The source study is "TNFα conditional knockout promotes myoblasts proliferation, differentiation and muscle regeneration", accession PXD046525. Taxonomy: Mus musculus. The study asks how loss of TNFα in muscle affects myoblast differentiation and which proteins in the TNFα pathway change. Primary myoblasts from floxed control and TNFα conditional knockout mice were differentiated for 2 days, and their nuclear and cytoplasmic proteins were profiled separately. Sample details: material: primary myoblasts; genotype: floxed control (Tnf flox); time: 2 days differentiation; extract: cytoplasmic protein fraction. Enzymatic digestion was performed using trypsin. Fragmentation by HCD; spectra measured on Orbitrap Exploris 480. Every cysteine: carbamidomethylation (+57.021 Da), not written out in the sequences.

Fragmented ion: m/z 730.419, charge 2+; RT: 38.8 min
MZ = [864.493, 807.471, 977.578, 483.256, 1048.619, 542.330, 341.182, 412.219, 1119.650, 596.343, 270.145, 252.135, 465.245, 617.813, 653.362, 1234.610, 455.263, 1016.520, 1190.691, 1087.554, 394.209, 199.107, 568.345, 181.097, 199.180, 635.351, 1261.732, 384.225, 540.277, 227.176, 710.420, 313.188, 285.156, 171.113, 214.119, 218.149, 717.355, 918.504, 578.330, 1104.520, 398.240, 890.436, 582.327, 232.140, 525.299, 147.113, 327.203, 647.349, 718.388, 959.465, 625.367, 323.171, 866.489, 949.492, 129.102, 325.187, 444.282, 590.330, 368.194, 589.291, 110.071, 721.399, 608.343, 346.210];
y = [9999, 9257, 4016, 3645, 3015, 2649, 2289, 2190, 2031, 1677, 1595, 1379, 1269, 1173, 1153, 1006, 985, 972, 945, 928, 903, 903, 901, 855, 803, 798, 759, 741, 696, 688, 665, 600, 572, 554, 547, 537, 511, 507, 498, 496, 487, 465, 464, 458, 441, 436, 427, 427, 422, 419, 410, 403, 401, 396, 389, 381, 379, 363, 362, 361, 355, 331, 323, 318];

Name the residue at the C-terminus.
Lysine, written K.

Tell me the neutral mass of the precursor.
The calculation (m/z − 1.00728) × 2 returns 1458.823 Da.

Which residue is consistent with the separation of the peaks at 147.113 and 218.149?
The residue mass of alanine (A) is 71.037, which matches the gap of 71.036.

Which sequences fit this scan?
1. PTAAAALGPPAPVQAK	99%

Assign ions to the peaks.
129.10: y1-H2O, 147.11: y1, 171.11: a2, 181.10: b2-H2O, 199.11: b2, 214.12: int(AAA), 218.15: y2, 252.14: b3-H2O, 270.15: b3, 285.16: int(AAAA), 313.19: a4, 323.17: b4-H2O, 325.19: int(PVQ), 327.20: int(AAAL), 341.18: b4, 346.21: y3, 384.23: a5, 394.21: b5-H2O, 412.22: b5, 455.26: a6, 465.25: b6-H2O, 483.26: b6, 525.30: y5-NH3, 542.33: y5, 568.35: a7, 578.33: b7-H2O, 590.33: int(PPAPVQ), 596.34: b7, 625.37: a8, 635.35: b8-H2O, 653.36: b8, 710.42: y7, 807.47: y8, 864.49: y9, 918.50: b11, 977.58: y10, 1048.62: y11, 1119.65: y12, 1190.69: y13, 1261.73: y14

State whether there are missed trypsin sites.
Count: 0.

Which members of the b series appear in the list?
b2, b3, b4, b5, b6, b7, b8 and b11.

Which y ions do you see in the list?
y1, y2, y3, y5, y7, y8, y9, y10, y11, y12, y13 and y14.

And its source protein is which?
Fibulin-2 (Fbln2, P37889), residues 248 to 263.